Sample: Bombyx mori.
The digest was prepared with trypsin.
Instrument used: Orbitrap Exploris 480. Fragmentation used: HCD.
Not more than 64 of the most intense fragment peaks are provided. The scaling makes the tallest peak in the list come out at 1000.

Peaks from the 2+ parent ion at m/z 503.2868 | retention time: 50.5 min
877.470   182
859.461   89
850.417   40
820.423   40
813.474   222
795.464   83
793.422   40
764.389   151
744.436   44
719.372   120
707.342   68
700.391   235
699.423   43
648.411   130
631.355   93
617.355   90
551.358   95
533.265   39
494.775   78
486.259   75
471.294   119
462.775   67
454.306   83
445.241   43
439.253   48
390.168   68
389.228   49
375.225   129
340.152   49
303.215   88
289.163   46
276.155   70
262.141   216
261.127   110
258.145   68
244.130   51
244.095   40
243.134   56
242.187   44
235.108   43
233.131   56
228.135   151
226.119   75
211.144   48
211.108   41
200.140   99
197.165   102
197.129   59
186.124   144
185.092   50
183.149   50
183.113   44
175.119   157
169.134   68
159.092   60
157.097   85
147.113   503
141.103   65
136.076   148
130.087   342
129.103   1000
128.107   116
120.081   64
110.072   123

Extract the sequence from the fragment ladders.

A neutral mass of 1004.559 Da follows from the precursor at m/z 503.2868 with charge 2+.

Stepping through the y ions from the C-terminus, beginning from water plus a proton (19.018):
y1 147.113: +128.095 = K
y2 262.141: +115.028 = D
y3 375.225: +113.084 = L/I
y5 617.355: +242.130 = a gap that may be E + L/I, or K + N (this step gives no order)
y6 764.389: +147.034 = M(+15.99)
y7 877.470: +113.081 = L/I
Last y ion to MH+: 128.10 = K

b series, reading in from the N-terminus, initial value a proton (1.007):
b2 242.187: +241.180 = a gap that may be K + L/I (this step gives no order)
b3 389.228: +147.041 = M(+15.99)
b5 631.355: +242.127 = a gap that may be E + L/I, or K + N (this step gives no order)
b6 744.436: +113.081 = L/I
b7 859.461: +115.025 = D
From: last b ion; to: whole peptide (MH+ - H2O); difference: 128.09 = K

These singly charged ions give only part of the sequence: KLM(ox)[gap 242.127]LDK. Each L may be isoleucine.

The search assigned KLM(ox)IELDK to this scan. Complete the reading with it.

IE weighs 242.127, for the gap of 242.127.
The whole peptide comes to 1004.558 Da, against 1004.559 measured.

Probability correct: 0.99
Fragment assignments:
129.10  y1-H2O
130.09  y1-NH3
147.11  y1
242.19  b2
244.13  y2-H2O
262.14  y2
375.23  y3
389.23  b3
390.17  internal-M(ox)IE
486.26  y4-H2O
494.78  precursor-NH3++
617.36  y5
631.36  b5
700.39  y6-CH4SO
744.44  b6
764.39  y6
795.46  b7-CH4SO
813.47  y7-CH4SO
859.46  b7
877.47  y7